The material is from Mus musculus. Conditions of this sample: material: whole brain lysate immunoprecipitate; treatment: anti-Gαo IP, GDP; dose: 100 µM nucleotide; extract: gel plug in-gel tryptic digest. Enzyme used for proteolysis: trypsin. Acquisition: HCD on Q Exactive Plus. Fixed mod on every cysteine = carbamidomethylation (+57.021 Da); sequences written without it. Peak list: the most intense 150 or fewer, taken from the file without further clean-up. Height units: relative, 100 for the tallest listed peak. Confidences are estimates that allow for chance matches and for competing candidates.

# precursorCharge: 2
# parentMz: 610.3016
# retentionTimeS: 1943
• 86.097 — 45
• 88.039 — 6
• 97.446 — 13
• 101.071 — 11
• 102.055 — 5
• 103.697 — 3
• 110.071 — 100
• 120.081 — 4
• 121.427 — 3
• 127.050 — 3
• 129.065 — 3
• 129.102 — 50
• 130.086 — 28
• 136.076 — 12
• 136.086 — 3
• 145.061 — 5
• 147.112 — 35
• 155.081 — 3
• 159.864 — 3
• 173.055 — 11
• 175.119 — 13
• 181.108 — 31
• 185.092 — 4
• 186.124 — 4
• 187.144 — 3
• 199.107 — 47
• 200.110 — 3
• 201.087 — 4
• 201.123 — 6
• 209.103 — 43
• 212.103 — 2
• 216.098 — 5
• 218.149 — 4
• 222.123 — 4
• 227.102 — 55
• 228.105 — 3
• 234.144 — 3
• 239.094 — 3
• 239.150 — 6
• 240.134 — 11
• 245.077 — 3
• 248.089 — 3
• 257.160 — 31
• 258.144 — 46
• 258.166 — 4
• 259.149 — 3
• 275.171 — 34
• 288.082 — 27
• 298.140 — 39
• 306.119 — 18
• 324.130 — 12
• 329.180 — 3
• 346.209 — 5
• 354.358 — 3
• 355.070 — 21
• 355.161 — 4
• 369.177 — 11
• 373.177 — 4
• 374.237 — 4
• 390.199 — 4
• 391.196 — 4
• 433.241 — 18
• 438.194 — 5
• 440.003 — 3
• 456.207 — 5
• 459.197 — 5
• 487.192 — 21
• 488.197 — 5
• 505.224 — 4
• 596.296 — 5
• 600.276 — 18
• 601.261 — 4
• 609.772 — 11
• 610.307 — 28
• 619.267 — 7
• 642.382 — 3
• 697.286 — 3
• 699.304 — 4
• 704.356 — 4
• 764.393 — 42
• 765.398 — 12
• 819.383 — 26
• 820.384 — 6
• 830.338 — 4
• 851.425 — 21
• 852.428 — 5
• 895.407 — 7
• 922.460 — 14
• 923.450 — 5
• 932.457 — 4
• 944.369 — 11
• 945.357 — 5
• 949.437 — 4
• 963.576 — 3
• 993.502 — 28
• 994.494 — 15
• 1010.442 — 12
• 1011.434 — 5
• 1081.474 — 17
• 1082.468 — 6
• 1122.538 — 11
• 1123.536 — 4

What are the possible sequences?
PEAASPAYSQAK
Confidence: 99%

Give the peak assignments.
ion	m/z
imm(Q)	101.071
imm(E)	102.055
y1-H2O	129.102
y1-NH3	130.086
imm(Y)	136.076
y1	147.112
a2	199.107
a2 isotope	200.110
y2-NH3	201.123
y2	218.149
b2	227.102
b2 isotope	228.105
b3	298.140
y3-NH3	329.180
y3	346.209
b4	369.177
y4	433.241
b5-H2O	438.194
b5	456.207
y7	764.393
y7 isotope	765.398
y8	851.425
y8 isotope	852.428
y9	922.460
y10	993.502
y11	1122.538
y11 isotope	1123.536

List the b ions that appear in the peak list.
b2, b3, b4 and b5.

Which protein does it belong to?
Isoform 6 of Unconventional myosin-XVIIIa (Myo18a, Q9JMH9-6), residues 336 to 347; number of other genes with the same peptide: 3.

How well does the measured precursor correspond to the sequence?
Theory gives m/z 610.3013; the error is then +0.5 ppm.

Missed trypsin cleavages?
No.